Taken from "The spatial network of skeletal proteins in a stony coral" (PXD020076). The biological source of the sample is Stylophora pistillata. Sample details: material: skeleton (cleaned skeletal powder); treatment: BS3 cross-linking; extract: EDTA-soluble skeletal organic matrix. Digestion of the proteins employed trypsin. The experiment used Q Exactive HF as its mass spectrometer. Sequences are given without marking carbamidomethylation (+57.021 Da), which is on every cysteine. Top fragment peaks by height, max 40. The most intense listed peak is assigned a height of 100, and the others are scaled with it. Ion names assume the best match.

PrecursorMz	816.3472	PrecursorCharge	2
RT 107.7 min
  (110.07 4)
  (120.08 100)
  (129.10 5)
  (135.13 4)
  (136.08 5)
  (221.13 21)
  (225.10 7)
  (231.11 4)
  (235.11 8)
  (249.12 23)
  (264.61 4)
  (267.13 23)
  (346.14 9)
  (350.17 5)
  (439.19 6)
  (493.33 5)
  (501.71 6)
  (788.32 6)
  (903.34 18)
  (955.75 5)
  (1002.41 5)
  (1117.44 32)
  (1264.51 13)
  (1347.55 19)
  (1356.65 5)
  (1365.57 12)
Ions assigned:
- 110.07: imm. H
- 120.08: imm. F
- 225.10: b2
- 235.11: internal SF
- 249.12: y2-H2O
- 267.13: y2
- 350.17: y3-H2O
- 439.19: b4
- 501.71: b9++
- 788.32: b7
- 903.34: b8
- 1002.41: b9
- 1117.44: b10
- 1264.51: b11
- 1347.55: b12-H2O
- 1365.57: b12
Best match: HSVDSFDDVDFTFT 99%
Modifications: none
Molecular formula: C73H98N16O27
Monoisotopic mass: 1630.6787 Da
Precursor mass error: +0.7 ppm
Share of listed intensity explained: 81%
Bonds covered: 8 of 13
Precursor neutral mass: 1630.680 Da
Order not fixed by the main ion series: H1-S2, V3-D4, S5-D7, F13-T14